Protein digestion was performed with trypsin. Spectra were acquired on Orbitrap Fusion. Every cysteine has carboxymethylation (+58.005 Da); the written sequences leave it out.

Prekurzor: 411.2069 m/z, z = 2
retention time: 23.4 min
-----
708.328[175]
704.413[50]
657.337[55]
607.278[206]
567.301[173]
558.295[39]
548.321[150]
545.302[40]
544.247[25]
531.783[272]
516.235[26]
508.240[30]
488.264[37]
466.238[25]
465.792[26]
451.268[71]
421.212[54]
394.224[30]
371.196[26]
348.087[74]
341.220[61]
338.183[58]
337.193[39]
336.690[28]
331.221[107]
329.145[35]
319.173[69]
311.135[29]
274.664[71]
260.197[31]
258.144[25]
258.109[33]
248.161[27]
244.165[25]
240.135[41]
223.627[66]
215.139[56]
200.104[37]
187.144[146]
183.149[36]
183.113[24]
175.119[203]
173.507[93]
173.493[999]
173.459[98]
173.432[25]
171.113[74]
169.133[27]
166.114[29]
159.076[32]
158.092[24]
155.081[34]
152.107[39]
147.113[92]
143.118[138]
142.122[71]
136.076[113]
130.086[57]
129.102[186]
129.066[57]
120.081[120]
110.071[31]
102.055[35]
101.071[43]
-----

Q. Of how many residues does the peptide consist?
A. Residues: 7.

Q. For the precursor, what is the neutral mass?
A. 820.399 Da [(m/z − 1.00728) × 2].

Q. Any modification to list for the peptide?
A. No, none.

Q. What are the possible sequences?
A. {"LTGECLK": "good, 95%"}

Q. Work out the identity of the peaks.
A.
  102.055 immonium E
  129.102 y1-H2O
  130.086 y1-NH3
  147.113 y1
  187.144 a2
  215.139 b2
  244.165 a3
  260.197 y2
  421.212 y3
  607.278 y5
  708.328 y6

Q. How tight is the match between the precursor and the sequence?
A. The theoretical value, m/z 411.2073, yields a relative error of -1.0 ppm.

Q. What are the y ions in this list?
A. y1, y2, y3, y5 and y6.